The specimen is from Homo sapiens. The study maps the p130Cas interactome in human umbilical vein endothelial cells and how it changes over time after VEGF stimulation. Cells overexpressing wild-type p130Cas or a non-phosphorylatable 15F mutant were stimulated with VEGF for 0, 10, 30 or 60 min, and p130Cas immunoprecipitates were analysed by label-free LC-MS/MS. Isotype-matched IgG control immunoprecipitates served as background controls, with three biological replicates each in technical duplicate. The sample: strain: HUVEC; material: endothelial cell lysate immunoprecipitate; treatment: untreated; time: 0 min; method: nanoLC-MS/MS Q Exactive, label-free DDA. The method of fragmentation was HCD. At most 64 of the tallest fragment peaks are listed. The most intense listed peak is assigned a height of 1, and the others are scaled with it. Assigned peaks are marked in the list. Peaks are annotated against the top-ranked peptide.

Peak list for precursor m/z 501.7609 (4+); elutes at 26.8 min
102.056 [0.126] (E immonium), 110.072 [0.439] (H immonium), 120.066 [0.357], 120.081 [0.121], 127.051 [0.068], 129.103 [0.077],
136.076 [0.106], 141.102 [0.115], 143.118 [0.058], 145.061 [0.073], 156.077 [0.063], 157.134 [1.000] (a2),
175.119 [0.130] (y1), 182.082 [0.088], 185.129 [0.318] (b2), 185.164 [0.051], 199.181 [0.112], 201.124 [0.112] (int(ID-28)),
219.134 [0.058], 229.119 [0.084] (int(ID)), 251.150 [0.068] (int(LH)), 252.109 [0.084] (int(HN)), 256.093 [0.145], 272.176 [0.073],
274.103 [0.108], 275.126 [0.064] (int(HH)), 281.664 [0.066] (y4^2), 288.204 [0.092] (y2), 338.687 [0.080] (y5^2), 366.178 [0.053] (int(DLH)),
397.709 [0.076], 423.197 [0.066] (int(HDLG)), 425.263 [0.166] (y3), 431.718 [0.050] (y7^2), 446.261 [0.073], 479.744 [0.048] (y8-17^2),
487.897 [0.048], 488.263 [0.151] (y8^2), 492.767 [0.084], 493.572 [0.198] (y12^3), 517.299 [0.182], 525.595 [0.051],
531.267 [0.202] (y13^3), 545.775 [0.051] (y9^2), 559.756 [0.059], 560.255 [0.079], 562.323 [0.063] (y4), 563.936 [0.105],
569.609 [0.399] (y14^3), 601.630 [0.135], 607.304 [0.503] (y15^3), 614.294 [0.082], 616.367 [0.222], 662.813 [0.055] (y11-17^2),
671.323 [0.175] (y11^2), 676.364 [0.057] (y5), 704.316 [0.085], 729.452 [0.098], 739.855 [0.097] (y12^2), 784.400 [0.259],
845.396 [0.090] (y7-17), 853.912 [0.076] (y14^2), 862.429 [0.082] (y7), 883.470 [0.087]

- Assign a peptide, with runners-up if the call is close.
  ALIDLHNHDLGENHHLR
Confidence in the match: very strong, 99%

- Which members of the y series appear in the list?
  y1, y2, y3, y4, y5, y7, y8, y9, y11, y12, y13, y14 and y15.

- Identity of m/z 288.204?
  Identity of m/z 288.204: y2 - the last 2 residues (LR), charge 1+.

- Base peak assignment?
  The signal at m/z 157.134 corresponds to a2, namely the first 2 residues (AL), charge 1+, minus CO.